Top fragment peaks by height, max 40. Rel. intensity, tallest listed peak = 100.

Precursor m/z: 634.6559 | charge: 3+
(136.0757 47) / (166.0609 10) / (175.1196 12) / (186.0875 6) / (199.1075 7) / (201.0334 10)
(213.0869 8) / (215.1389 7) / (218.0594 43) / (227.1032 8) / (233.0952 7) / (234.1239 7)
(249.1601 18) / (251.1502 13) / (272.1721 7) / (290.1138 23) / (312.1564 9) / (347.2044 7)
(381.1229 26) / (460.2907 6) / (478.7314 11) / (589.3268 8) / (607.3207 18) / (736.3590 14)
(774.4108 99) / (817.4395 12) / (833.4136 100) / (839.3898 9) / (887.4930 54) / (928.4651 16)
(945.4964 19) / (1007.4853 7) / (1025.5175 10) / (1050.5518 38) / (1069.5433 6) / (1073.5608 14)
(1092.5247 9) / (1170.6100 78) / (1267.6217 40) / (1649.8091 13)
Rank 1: GGADSGFKHVLPEAYTPR [very likely]
Modified residues: none; Theoretical neutral mass: 1900.9432 Da; Precursor mass error: +1.4 ppm; Intensity explained: 27%; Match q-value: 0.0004; Stretches of unproven order: G1-A3, D4-V10, A14-T16
Assigned peaks: imm. Y at 136.0757 | y1 at 175.1196 | b3 at 186.0875 | y2 at 272.1721 | b10^2 at 478.7314 | y5 at 607.3207 | y6 at 736.3590 | y7 at 833.4136 | b9-H2O at 839.3898 | b11 at 1069.5433

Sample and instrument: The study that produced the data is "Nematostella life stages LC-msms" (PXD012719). Organism(s): Nematostella vectensis. The sample was digested using trypsin. The instrument used was Q Exactive. Fragments with a clear isotope pattern were recalculated as singly charged ions.